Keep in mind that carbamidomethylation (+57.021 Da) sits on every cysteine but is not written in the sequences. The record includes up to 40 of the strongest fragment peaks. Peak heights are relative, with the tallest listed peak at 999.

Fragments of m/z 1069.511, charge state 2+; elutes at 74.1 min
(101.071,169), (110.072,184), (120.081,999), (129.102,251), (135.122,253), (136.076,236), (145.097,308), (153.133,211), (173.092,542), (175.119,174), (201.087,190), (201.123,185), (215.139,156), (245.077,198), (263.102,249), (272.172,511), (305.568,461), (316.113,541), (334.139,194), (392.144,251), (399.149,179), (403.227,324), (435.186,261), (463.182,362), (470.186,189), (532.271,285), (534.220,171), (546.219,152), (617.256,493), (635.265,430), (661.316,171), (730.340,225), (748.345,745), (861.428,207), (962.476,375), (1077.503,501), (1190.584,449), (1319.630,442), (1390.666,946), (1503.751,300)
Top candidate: TAFDEAIAELDTLSEESYK[Label:13C(6)] (0.99)
Explained intensity: 83%; Backbone bonds with an ion: 14 of 18; Protein match: 14-3-3 protein zeta/delta (Ywhaz, P63101); Position in protein: 194-212; Protein's organism: Mus musculus; Observed mass: 2137.007 Da; Order not fixed by the main ion series: T1-A2, F3-D4, E5-A6, S17-Y18
Peak identities: 153.133 y1+, 403.227 y3+, 532.271 y4+, 661.316 y5+, 861.428 y7+, 962.476 y8+, 1077.503 y9+, 1190.584 y10+, 1319.630 y11+, 1503.751 y13+, 173.092 b2+, 435.186 b4+, 635.265 b6+, 748.345 b7+, 1390.666 b13+, 135.122 y1-H2O+, 546.219 b5-H2O+, 617.256 b6-H2O+, 730.340 b7-H2O+, 145.097 a2+, 201.087 internal EA, 201.123 internal LS, 215.139 internal TL, 245.077 internal DE, 263.102 internal FD, 316.113 internal DEA, 334.139 internal AFD, 392.144 internal FDE, 463.182 internal AFDE, 120.081 Imm-F, 136.076 Imm-Y

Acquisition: The sample comes from Mus musculus. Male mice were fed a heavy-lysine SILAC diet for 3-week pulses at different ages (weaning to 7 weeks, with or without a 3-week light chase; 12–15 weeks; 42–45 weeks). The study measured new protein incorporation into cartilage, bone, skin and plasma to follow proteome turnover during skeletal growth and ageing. Sample details: treatment: pulsed SILAC heavy lysine diet. Proteolysis was carried out with trypsin. The method of fragmentation was HCD.